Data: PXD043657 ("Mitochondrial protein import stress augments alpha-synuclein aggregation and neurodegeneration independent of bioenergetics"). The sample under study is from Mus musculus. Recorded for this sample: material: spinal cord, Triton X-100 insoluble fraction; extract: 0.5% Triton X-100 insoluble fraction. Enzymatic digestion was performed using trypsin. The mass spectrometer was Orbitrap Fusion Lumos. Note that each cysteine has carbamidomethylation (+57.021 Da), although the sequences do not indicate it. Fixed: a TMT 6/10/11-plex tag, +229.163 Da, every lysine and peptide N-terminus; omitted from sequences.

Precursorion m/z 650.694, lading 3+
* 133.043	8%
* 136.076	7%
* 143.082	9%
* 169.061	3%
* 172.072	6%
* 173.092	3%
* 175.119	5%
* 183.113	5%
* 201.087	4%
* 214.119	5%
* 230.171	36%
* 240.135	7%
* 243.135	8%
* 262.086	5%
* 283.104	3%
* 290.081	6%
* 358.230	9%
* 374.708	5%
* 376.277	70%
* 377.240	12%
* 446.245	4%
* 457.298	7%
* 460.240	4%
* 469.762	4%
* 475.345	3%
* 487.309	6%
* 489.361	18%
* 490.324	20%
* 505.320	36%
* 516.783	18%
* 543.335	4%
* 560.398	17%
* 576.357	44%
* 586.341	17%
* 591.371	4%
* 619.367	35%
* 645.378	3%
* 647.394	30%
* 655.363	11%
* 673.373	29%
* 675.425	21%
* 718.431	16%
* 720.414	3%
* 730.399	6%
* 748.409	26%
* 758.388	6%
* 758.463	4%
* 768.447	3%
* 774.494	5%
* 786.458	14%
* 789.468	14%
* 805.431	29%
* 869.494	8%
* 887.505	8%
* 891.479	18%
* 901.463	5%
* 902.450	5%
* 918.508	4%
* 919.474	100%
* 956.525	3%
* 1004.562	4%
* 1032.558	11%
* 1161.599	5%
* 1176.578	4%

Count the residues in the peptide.
A total of 14 residues.

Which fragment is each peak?
y1 +K 376.277, y2 +E 505.320, y3 +A 576.357, y4 +A 647.394, y5 +A 718.431, y6 +A 789.468, y7 +E 918.508, b1 +F 377.240, b2 +L 490.324, b3 +E 619.367, b4 +E 748.409, b5 +G 805.431, b6 +N 919.474, b7 +L 1032.558, b8 +E 1161.599, y2-18 487.309, b4-18 730.399, b6-18 901.463, b6-17 902.450, a3 591.371, a4 720.414, a6 891.479, a7 1004.562, int(AA) 143.082, int(GN) 172.072, int(EA-28) 173.092, int(EA) 201.087, int(AAA) 214.119, int(LE) 243.135, intact tag 230.171

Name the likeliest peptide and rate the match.
#1 FLEEGNLEAAAAEK	99%

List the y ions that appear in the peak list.
y1, y2, y3, y4, y5, y6 and y7.